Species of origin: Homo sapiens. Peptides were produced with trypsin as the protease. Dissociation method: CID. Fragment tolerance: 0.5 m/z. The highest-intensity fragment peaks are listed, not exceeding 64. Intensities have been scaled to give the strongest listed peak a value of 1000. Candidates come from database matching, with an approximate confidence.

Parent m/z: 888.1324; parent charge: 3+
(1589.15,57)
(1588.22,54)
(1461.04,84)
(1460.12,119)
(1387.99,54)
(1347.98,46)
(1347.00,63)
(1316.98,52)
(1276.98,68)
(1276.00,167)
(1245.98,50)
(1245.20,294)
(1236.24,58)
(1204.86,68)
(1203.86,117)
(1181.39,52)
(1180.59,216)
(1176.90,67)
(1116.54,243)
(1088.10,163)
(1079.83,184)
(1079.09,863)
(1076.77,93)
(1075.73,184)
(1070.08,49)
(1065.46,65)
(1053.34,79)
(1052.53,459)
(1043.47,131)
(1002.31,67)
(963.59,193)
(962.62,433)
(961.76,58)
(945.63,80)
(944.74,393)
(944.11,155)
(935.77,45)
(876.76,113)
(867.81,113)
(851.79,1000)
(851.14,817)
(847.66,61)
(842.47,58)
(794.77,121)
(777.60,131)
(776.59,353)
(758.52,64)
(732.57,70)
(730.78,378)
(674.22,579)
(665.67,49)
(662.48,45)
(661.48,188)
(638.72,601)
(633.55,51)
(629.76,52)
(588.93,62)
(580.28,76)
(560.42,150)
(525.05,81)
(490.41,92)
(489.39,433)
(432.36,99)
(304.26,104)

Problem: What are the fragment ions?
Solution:
ion	m/z
y2	304.26
y3	432.36
y4	489.39
y4+i	490.41
b7^2	525.05
y5	560.42
b3	633.55
b9^2	638.72
y6	661.48
y6+i	662.48
b10^2	674.22
b11^2	730.78
b4	732.57
y7-18	758.52
y7	776.59
y7+i	777.60
b12^2	794.77
b5	847.66
b13^2	851.14
y15^2	851.79
b14^2	944.11
b6	961.76
y8	962.62
y8+i	963.59
b16-18^2	1043.47
b16^2	1052.53
y9	1075.73
y9+i	1076.77
b18^2	1116.54
b8	1176.90
b19^2	1180.59
y10	1203.86
y10+i	1204.86
b9	1276.00
b9+i	1276.98
b10	1347.00
b10+i	1347.98
y12	1387.99
b11	1460.12
b11+i	1461.04
b12	1588.22
b12+i	1589.15

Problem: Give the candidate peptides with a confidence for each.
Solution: (tmtpro)-TLNVDNSQVALQLWDTAGQER
Confidence: 0.99

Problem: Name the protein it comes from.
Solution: EF-hand calcium-binding domain-containing protein 4B (CRACR2A, Q9BSW2), residues 586 to 606.